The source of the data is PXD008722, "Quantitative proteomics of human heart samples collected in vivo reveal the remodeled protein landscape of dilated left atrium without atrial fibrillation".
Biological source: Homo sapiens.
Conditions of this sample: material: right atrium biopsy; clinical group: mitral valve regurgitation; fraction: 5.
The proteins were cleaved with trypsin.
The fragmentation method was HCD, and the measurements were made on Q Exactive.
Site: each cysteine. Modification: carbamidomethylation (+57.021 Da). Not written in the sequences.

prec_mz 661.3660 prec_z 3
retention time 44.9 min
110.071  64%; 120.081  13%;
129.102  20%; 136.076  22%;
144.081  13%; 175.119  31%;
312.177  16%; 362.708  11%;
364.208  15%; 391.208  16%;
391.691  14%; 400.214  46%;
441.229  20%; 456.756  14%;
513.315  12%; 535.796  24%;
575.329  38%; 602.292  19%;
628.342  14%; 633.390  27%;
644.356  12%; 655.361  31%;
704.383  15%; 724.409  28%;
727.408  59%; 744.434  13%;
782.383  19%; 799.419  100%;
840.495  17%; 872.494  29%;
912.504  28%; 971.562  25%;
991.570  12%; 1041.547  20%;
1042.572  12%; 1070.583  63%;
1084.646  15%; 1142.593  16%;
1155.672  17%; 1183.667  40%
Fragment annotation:
ion	m/z
y1 +R	175.119
y4 +WIT	575.329
y6 +HS	799.419
y6^2+	400.214
y7 +L	912.504
y7^2+	456.756
y8 +E	1041.547
y9 +T	1142.593
y10^2+ +I	628.342
b4	513.315
b6 +VD	727.408
b6^2+	364.208
b7 +I	840.495
b9 +TE	1070.583
b9^2+	535.796
b10 +L	1183.667
b12^2+ +HS	704.383
y5-H2O	644.356
y6-H2O^2+	391.208
a10	1155.672
prec-H2O^3+	655.361
immonium H	110.071
Top hit: KRLDVDITELHSWITR
Confidence in the match: 0.99
Modifications: none
Elemental formula: C88H144N26O26
Calculated monoisotopic mass: 1981.0745 Da
Mass error: +0.8 ppm
Neutral mass: 1981.076 Da
Order taken from the database: K1-D4, V5-D6, H11-S12, W13-T15